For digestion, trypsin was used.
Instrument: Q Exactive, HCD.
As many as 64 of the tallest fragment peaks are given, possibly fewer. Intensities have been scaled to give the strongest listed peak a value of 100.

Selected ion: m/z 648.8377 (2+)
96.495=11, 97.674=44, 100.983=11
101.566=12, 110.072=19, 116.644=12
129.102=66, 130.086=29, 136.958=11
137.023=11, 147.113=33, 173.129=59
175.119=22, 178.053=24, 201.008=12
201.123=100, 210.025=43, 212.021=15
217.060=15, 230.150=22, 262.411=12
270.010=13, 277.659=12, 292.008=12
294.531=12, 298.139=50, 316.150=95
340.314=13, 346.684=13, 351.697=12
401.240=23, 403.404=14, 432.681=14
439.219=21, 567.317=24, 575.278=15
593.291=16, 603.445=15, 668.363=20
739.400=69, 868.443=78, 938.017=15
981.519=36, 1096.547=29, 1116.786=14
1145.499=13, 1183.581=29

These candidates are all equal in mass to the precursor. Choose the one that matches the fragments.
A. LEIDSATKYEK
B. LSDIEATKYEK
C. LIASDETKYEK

B: LSDIEATKYEK.

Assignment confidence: firm
Assigned peaks: 129.102 -> y1-H2O | 130.086 -> y1-NH3 | 147.113 -> y1 | 173.129 -> a2 | 201.123 -> b2 | 230.150 -> int. TK | 298.139 -> b3-H2O | 316.150 -> b3 | 439.219 -> y3 | 567.317 -> y4 | 668.363 -> y5 | 739.400 -> y6 | 868.443 -> y7 | 981.519 -> y8 | 1096.547 -> y9 | 1183.581 -> y10